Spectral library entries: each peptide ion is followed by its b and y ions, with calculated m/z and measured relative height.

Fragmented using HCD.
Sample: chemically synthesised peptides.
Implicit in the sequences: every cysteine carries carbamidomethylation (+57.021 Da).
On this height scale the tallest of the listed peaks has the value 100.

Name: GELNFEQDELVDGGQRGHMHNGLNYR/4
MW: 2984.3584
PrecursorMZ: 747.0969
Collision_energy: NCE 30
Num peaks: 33
175.119 12 y1
187.071 53 b2
300.155 27 b3
338.182 3 y2
414.198 14 b4
437.220 14 y7(2+)
502.740 6 y8(2+)
532.924 17 y14(3+)
561.267 13 b5
565.309 4 y4
571.270 6 y9(2+)
604.289 6 y16(3+)
622.331 13 y5
641.983 12 y17(3+)
684.998 15 y18(3+)
723.340 36 y19(3+)
736.374 21 y6
766.026 27 y20(3+)
770.371 5 y13(2+)
798.882 98 y14(2+)
809.040 33 y21(3+)
856.395 100 y15(2+)
858.063 33 y22(3+)
873.433 14 y7
896.077 20 y23(3+)
905.929 53 y16(2+)
933.772 6 y24(3+)
962.471 31 y17(2+)
1004.473 12 y8
1026.993 24 y18(2+)
1084.506 32 y19(2+)
1148.535 15 y20(2+)
1213.057 10 y21(2+)

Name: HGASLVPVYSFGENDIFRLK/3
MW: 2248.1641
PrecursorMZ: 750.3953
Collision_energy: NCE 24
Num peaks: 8
195.088 50 b2
565.309 100 b6
761.430 50 b8
842.938 75 y14(2+)
992.531 25 y17(2+)
1028.049 50 y18(2+)
1056.560 75 y19(2+)
1091.584 25 y9

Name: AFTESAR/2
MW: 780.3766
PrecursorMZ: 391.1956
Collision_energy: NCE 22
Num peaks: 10
175.119 1 y1
219.113 20 b2
246.156 1 y2
282.143 7 y5(2+)
320.160 3 b3
333.188 12 y3
355.677 6 y6(2+)
462.231 17 y4
563.278 100 y5
710.347 4 y6

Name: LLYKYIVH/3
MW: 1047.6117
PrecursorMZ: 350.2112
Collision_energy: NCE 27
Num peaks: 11
156.077 100 y1
227.175 11 b2
255.145 49 y2
330.197 29 y5(2+)
368.229 21 y3
411.729 65 y6(2+)
468.271 50 y7(2+)
531.293 89 y4
659.388 66 y5
681.397 5 b5
822.451 20 y6

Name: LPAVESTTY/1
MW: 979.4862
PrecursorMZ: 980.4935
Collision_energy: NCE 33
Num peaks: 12
182.081 3 y1
211.144 47 b2
282.181 100 b3
283.129 14 y2
381.250 44 b4
384.177 2 y3
471.209 2 y4
510.292 38 b5
597.324 10 b6
698.372 2 b7
799.420 1 b8
867.409 5 y8

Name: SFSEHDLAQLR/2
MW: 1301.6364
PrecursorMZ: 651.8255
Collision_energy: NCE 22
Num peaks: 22
175.119 13 y1
235.108 18 b2
288.203 8 y2
322.140 7 b3
416.262 9 y3
426.738 39 y7(2+)
451.182 4 b4
487.299 18 y4
491.259 14 y8(2+)
534.775 100 y9(2+)
588.241 20 b5
600.383 22 y5
608.309 12 y10(2+)
703.268 16 b6
715.410 35 y6
816.352 10 b7
852.469 28 y7
887.389 5 b8
981.511 6 y8
1015.448 4 b9
1068.543 14 y9
1128.532 5 b10

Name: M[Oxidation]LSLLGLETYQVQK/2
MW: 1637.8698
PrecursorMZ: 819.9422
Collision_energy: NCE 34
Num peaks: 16
147.113 8 y1
261.127 100 b2
275.171 15 y2
348.159 40 b3
374.240 18 y3
461.243 13 b4
502.298 17 y4
574.327 2 b5
665.362 16 y5
766.409 20 y6
895.452 17 y7
1008.536 8 y8
1065.557 53 y9
1178.642 23 y10
1291.726 11 y11
1378.758 13 y12

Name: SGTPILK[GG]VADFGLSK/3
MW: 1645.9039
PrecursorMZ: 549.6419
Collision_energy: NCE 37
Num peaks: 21
145.061 23 b2
147.113 20 y1
234.145 67 y2
246.108 33 b3
276.163 3 y5(2+)
343.161 2 b4
347.229 18 y3
404.250 42 y4
456.245 8 b5
539.798 9 y9(2+)
551.319 92 y5
569.329 5 b6
596.340 10 y10(2+)
666.346 61 y6
701.409 11 y12(2+)
737.383 100 y7
811.467 6 b7
836.451 64 y8
1078.589 23 y9
1191.673 21 y10
1304.757 2 y11

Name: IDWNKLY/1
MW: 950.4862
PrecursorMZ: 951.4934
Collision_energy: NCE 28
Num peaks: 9
182.081 6 y1
229.118 6 b2
295.165 6 y2
415.198 10 b3
423.260 17 y3
529.241 25 b4
657.336 40 b5
723.382 15 y5
770.420 100 b6

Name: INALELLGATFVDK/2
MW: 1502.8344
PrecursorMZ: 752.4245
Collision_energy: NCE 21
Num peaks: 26
147.113 3 y1
228.134 24 b2
262.140 14 y2
299.171 40 b3
361.208 6 y3
412.255 17 b4
508.277 11 y4
541.298 25 b5
609.324 13 y5
638.861 2 y12(2+)
654.382 36 b6
680.361 15 y6
695.882 2 y13(2+)
737.383 100 y7
767.466 29 b7
824.488 5 b8
850.467 34 y8
895.525 4 b9
963.551 25 y9
996.572 3 b10
1092.594 29 y10
1205.678 10 y11
1242.709 2 b12
1276.715 12 y12
1357.736 1 b13
1390.758 1 y13

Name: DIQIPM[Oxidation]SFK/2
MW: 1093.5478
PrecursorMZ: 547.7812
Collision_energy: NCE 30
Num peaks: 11
147.113 3 y1
229.118 29 b2
294.181 2 y2
313.154 15 y5(2+)
357.177 44 b3
381.213 5 y3
470.261 4 b4
528.249 2 y4
625.301 100 y5
738.385 30 y6
866.444 26 y7

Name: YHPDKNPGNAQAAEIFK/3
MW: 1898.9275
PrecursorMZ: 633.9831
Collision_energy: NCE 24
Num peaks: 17
147.113 2 y1
294.181 2 y2
301.130 58 b2
455.214 6 b8(2+)
512.236 1 b9(2+)
547.754 2 b10(2+)
573.301 4 y11(2+)
611.784 2 b11(2+)
678.382 3 y6
694.370 3 y13(2+)
747.342 3 b14(2+)
800.410 100 y15(2+)
803.884 2 b15(2+)
806.441 3 y7
877.478 2 y8
991.521 1 y9
1145.595 4 y11